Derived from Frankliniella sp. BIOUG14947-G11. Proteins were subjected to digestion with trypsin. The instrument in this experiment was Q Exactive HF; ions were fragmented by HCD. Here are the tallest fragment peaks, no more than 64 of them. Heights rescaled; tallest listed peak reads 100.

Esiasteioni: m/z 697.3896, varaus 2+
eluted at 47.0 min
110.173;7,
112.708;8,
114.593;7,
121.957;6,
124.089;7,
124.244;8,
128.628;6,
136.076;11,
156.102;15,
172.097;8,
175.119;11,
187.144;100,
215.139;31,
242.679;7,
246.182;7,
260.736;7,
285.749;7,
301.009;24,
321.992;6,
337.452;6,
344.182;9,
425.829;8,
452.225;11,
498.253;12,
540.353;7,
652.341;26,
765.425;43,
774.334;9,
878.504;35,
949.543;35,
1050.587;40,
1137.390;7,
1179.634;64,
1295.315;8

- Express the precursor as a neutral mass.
  The value is 1392.765 Da, the product of (m/z − 1.00728) and 2.

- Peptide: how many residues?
  It contains 11 residues.

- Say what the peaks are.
  175.119 = y1; 452.225 = y3; 652.341 = y4; 765.425 = y5; 878.504 = y6; 949.543 = y7; 1050.587 = y8; 1179.634 = y9; 215.139 = b2; 344.182 = b3; 498.253 = b5-18; 187.144 = a2; 136.076 = imm. Y

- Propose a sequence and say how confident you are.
  TIETALIK(lac)YNR (good)

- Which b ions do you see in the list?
  b2 and b3.